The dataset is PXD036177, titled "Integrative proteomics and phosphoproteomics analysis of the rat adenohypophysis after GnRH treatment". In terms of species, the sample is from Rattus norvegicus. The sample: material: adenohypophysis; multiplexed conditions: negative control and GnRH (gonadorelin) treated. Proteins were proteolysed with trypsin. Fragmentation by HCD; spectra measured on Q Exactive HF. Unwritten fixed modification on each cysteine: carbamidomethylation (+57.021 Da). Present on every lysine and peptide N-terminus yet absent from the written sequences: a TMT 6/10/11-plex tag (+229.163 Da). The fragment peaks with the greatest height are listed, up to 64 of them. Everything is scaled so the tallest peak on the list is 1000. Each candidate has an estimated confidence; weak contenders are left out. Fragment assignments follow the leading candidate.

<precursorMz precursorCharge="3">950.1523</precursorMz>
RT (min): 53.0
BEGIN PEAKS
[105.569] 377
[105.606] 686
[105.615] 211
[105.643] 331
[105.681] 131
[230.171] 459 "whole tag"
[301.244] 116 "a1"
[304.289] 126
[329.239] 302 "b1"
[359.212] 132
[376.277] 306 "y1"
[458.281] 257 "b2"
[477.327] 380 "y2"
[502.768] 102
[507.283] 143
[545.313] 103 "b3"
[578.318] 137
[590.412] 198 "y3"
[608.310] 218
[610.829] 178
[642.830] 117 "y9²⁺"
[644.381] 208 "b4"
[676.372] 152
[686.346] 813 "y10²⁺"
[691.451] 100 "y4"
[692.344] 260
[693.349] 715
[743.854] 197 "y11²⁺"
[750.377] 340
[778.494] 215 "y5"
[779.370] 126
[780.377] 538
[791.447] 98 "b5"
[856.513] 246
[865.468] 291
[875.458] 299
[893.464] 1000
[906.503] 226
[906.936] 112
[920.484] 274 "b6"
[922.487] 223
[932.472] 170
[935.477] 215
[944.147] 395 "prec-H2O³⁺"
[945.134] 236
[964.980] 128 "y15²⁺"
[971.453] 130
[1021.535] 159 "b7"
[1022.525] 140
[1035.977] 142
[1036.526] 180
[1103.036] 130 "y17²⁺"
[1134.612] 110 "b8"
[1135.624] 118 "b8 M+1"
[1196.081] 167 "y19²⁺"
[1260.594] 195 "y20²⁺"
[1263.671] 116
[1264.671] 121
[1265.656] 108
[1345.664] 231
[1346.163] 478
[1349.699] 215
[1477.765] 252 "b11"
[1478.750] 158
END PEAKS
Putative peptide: VESVFETLVEDSPEEESTLTK, carrying a sodium ion in place of a proton (+21.982 Da) at an undetermined site
Confidence: 0.90
Organism: Rattus norvegicus | Observed mass: 2847.435 Da